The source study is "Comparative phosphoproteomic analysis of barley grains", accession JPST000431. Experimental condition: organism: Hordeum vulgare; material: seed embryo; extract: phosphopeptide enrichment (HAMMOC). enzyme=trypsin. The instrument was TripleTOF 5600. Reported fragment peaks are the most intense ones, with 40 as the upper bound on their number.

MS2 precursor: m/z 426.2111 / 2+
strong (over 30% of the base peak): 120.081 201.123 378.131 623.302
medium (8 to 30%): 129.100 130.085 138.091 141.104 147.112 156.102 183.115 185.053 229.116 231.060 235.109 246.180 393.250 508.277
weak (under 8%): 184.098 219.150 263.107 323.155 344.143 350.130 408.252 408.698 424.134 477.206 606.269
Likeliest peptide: DLDDFVK - 98%
Mods: none | Elemental formula: C38H58N8O14 | Precursor error: +0.5 ppm | Share of listed intensity explained: 77% | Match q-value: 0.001 | Measured neutral mass: 850.408 Da | Order taken from the database: D1-L2
Fragment assignments: 120.08 (imm(F)), 130.09 (y1-17), 147.11 (y1), 201.12 (a2), 229.12 (b2), 231.06 (internal-DD), 246.18 (y2), 344.14 (b3), 378.13 (internal-DDF), 393.25 (y3), 508.28 (y4), 606.27 (y5-17), 623.30 (y5)